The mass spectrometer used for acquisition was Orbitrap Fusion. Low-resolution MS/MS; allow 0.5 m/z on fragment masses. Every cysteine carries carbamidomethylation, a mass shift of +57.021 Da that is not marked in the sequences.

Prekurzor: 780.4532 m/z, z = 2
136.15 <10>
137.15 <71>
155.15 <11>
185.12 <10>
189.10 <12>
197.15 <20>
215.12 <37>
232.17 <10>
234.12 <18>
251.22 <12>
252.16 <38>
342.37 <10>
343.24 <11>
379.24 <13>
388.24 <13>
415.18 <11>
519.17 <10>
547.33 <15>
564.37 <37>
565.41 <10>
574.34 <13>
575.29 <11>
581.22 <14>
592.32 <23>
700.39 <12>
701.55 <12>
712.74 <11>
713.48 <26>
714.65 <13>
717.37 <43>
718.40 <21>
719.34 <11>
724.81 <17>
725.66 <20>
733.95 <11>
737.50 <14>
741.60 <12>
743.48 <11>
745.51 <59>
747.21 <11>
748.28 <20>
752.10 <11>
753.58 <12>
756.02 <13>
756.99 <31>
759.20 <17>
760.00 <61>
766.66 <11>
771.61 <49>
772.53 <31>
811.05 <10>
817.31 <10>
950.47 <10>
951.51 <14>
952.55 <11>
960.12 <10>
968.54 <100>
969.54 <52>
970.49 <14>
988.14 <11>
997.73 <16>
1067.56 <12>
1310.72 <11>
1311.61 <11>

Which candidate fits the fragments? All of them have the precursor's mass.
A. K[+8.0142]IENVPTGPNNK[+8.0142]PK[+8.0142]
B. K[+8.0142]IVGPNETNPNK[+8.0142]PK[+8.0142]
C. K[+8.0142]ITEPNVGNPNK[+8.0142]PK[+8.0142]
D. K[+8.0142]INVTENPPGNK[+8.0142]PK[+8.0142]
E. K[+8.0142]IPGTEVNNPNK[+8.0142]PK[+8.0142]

A fits best. The b and y ion matches total 10 for A, 6 for B, 6 for C, 7 for D and 6 for E.

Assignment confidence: confident, 99%
What each peak is: 968.54 y_9, 137.15 y_1-H2O, 969.54 y_9 iso1, 771.61 prec-H2O++, 252.16 y_2, 564.37 a_5, 713.48 y_6, 592.32 b_5, 234.12 y_2-H2O, 951.51 y_9-NH3, 574.34 b_5-H2O, 714.65 y_6 iso1, 379.24 b_3, 388.24 y_3, 1067.56 y_10, 1310.72 y_12, 952.55 y_9-NH3 iso1, 155.15 y_1, 1311.61 y_12 iso1, 232.17 b_2-H2O, 950.47 y_9-H2O